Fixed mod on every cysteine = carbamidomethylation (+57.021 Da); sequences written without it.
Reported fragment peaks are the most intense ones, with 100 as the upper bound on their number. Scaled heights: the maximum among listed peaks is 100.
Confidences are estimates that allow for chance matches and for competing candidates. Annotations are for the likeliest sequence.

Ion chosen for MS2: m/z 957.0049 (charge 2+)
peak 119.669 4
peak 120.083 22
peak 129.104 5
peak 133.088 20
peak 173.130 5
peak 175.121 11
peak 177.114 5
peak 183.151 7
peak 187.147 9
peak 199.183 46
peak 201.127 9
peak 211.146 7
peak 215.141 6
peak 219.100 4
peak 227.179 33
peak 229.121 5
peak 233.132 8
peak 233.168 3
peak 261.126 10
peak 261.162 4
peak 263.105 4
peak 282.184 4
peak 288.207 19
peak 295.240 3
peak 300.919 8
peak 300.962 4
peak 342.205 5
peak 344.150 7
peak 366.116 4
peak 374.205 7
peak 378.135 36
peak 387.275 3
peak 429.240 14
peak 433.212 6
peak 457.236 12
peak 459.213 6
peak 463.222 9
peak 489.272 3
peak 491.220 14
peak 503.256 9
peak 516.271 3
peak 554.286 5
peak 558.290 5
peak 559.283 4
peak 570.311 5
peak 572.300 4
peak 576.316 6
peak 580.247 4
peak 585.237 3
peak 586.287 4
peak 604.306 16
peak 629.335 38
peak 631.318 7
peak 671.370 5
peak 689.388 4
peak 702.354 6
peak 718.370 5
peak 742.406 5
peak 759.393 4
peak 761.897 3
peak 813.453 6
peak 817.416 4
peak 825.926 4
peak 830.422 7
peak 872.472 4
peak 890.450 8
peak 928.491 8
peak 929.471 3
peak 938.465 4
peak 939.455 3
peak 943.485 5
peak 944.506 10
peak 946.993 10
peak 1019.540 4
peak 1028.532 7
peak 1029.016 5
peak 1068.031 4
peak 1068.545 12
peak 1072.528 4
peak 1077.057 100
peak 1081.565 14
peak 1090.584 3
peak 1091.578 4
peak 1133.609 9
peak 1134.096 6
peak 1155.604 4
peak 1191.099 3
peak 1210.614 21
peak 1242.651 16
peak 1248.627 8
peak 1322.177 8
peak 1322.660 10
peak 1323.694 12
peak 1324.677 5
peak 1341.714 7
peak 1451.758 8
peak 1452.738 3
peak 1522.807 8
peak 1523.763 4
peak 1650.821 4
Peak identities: 175.12: y1, 288.21: y2, 629.34: y5, 742.41: y6, 813.45: y7, 928.49: y8, 1155.60: y10, 1242.65: y11, 1341.71: y12, 215.14: b2, 459.21: b4, 572.30: b5, 671.37: b6, 1323.69: y12-H2O, 1324.68: y12-NH3, 554.29: b5-H2O, 187.15: a2
Call: TIEDLVSNLDAIPEDIR
Probability correct: 0.85
Close rivals: something else - 0.15
Calculated mass: 1911.9789 Da; Precursor error: +8.5 ppm; Observed mass: 1911.995 Da; Stretches of unproven order: T1-I2, E3-D4, N8-L9, P13-D15

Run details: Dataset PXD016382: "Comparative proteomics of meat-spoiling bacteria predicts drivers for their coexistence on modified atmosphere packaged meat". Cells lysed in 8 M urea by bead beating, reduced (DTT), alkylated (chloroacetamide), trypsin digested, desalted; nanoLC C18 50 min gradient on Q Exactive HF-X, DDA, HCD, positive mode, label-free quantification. Recorded for this sample: material: bacterial cells; medium: meat simulation medium; time: exponential growth phase. Protein digestion was performed with trypsin. For these measurements the instrument was Q Exactive HF-X and fragmentation was done by HCD.